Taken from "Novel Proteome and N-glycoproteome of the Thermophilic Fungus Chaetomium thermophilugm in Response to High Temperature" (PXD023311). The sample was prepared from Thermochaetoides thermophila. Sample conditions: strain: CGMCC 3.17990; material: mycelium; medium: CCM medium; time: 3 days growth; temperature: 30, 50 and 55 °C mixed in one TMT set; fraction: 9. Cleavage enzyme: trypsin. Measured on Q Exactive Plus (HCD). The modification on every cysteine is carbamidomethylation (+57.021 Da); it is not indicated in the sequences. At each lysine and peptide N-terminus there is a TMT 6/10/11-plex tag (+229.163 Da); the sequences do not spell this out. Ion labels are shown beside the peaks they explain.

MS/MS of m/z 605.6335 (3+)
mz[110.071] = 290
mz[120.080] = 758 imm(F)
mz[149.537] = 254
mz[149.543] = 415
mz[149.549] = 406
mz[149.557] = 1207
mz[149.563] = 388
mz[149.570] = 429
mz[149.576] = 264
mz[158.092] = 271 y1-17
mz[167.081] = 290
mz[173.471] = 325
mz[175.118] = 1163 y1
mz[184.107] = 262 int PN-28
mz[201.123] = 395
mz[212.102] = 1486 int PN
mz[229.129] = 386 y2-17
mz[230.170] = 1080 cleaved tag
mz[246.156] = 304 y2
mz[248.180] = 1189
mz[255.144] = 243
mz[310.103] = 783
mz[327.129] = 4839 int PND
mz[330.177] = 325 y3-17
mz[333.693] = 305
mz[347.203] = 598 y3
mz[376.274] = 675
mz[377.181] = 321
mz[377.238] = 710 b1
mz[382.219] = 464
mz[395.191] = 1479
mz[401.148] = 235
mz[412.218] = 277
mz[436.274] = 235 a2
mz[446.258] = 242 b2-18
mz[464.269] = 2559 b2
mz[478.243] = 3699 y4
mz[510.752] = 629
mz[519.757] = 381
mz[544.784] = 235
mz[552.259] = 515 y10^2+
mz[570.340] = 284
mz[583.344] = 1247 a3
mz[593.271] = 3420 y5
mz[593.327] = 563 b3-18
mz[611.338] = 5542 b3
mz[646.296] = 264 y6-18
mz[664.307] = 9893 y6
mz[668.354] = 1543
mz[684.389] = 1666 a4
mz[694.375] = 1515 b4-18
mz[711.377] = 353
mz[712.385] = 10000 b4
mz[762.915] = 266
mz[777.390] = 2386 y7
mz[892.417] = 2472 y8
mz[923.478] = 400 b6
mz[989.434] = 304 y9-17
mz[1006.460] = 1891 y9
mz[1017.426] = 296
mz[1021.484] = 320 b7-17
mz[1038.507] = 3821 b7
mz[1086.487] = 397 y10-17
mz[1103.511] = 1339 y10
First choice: FSFTPNDIADMTAR
Probability: 0.99
Modified residues: only the fixed ones; Formula: C77[13C]4H124N19[15N]O25S; Mass error: -4.7 ppm; Backbone bonds with an ion: 13 of 13; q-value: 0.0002; Organism: Chaetomium thermophilum; Measured neutral mass: 1813.879 Da